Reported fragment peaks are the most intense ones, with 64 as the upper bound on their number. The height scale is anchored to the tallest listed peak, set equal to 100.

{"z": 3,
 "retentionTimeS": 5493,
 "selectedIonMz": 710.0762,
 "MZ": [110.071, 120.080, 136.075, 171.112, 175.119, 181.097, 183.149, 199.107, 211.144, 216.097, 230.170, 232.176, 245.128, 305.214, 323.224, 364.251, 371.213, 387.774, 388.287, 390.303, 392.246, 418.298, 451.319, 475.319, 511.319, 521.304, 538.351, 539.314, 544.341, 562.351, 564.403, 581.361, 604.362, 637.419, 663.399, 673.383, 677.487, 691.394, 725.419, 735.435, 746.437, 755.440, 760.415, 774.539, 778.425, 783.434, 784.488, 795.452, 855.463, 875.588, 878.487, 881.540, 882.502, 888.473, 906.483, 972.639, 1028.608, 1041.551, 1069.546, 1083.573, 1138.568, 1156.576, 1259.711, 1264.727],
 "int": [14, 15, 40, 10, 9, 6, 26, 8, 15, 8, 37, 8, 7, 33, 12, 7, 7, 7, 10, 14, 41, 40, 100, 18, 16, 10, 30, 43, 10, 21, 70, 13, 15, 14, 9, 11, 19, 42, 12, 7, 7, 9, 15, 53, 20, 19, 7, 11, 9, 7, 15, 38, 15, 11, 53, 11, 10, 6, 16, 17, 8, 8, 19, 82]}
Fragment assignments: 451.32 -> y1 +K(tmtpro), 564.40 -> y2 +L, 677.49 -> y3 +L, 774.54 -> y4 +P, 387.77 -> y4 2+, 875.59 -> y5 +T, 972.64 -> y6 +P, 418.30 -> b1 +(tmtpro)-L, 475.32 -> b2 +G, 562.35 -> b3 +S, 691.39 -> b4 +E, 778.43 -> b5 +S, 906.48 -> b6 +Q, 1069.55 -> b7 +Y, 1156.58 -> b8 +S, 544.34 -> b3-H2O, 673.38 -> b4-H2O, 760.42 -> b5-H2O, 888.47 -> b6-H2O, 1138.57 -> b8-H2O, 390.30 -> a1, 663.40 -> a4, 878.49 -> a6, 1041.55 -> a7, 171.11 -> PT-CO internal, 181.10 -> PT-H2O internal, 183.15 -> PL-CO internal, 199.11 -> PT internal, 211.14 -> PL internal, 216.10 -> SQ internal, 136.08 -> immonium Y, 305.21 -> whole tag
Candidate: (tmtpro)-LGSESQYSPTPLLK(tmtpro)
Reliability: high
Calculated mass: 2127.2073 Da; Error: -0.2 ppm; Intensity explained: 56%; Cleavages seen: 13 of 13; Protein match: Small subunit processome component 20 homolog (Utp20, Q5XG71); Observed mass: 2127.207 Da; Order taken from the database: none
Likely co-fragmented peptide: (tmtpro)-SFPFVSK(tmtpro) [z=2] - 538.35 -> y2, 539.31 -> b2, 637.42 -> y3, 783.43 -> b4, 784.49 -> y4, 881.54 -> y5, 882.50 -> b5, 1028.61 -> y6

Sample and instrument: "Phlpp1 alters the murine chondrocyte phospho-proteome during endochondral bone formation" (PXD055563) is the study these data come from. Biological source: Mus musculus. The sample: material: chondrocytes; extract: total protein (unenriched); fraction: 11. Protease: trypsin. Instrument: Orbitrap Fusion Lumos.